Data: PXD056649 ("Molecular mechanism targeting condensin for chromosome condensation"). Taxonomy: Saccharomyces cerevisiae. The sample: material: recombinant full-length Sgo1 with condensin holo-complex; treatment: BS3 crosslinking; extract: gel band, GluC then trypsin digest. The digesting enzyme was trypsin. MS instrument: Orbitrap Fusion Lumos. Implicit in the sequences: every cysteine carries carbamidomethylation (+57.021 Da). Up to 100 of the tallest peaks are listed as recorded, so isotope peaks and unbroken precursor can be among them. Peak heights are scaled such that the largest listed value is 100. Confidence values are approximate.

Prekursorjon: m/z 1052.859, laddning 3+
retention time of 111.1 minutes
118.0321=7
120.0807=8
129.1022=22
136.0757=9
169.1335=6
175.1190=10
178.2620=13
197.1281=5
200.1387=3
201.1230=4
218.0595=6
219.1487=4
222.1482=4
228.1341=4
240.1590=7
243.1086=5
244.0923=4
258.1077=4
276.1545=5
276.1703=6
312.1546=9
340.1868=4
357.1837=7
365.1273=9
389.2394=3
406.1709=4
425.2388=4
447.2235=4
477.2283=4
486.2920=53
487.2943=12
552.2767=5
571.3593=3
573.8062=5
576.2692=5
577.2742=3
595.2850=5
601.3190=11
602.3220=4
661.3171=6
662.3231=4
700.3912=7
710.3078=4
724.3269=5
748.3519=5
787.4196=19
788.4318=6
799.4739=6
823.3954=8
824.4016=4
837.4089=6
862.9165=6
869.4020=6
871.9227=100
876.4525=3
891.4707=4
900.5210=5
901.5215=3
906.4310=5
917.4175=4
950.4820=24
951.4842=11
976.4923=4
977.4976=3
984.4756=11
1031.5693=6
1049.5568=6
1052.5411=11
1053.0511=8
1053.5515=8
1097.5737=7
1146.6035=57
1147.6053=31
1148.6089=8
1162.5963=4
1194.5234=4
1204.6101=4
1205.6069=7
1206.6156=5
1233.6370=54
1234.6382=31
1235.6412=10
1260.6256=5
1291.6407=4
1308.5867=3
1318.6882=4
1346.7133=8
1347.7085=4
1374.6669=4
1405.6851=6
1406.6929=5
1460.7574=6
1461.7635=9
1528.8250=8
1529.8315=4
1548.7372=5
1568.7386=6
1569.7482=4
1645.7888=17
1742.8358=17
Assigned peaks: 276.1545 (y2+) | 389.2394 (y3+) | 486.2920 (y4+) | 601.3190 (y5+) | 700.3912 (y6+) | 787.4196 (y7+) | 950.4820 (y8+) | 1049.5568 (y9+) | 1146.6035 (y10+) | 573.8062 (y10++) | 1233.6370 (y11+) | 1346.7133 (y12+) | 1460.7574 (y13+) | 876.4525 (y15++) | 571.3593 (b5+) | 799.4739 (b7+) | 900.5210 (b8+) | 1031.5693 (b9+) | 1162.5963 (b10+) | 1291.6407 (b11+) | 1405.6851 (b12+) | 1568.7386 (b13+) | 129.1022 (y1-H2O+) | 228.1341 (b4-NH3++) | 219.1487 (a2+) | 169.1335 (int(PV-CO)) | 197.1281 (int(PV)) | 201.1230 (int(IS)) | 243.1086 (int(QN)) | 244.0923 (int(EN)) | 276.1703 (int(FK)) | 312.1546 (int(PVD)) | 340.1868 (int(PLE)) | 406.1709 (int(NYQ)) | 425.2388 (int(PVDI)) | 447.2235 (int(SPVY)) | 661.3171 (int(PVYSVD)) | 120.0807 (imm F) | 136.0757 (imm Y) | 487.2943 (y4+ iso1) | 602.3220 (y5+ iso1) | 662.3231 (int(PVYSVD) iso1) | 901.5215 (b8+ iso1) | 951.4842 (y8+ iso1) | 1147.6053 (y10+ iso1) | 1148.6089 (y10+ iso2) | 1234.6382 (y11+ iso1) | 1235.6412 (y11+ iso2) | 1347.7085 (y12+ iso1) | 1406.6929 (b12+ iso1) | 1461.7635 (y13+ iso1) | 1569.7482 (b13+ iso1)
Putative peptide: VFKPVDITMMENYQNISPVYSVDPLEK
Confidence: 0.99
Molecular formula: C143H222N32O44S2 | Theoretical neutral mass: 3155.5559 Da | Explained intensity: 58% | Bond coverage: 20 of 26 | Source protein: Pre-mRNA-splicing factor 8 (PRP8, P33334) | Position in protein: 963-989 | Measured neutral mass: 3155.555 Da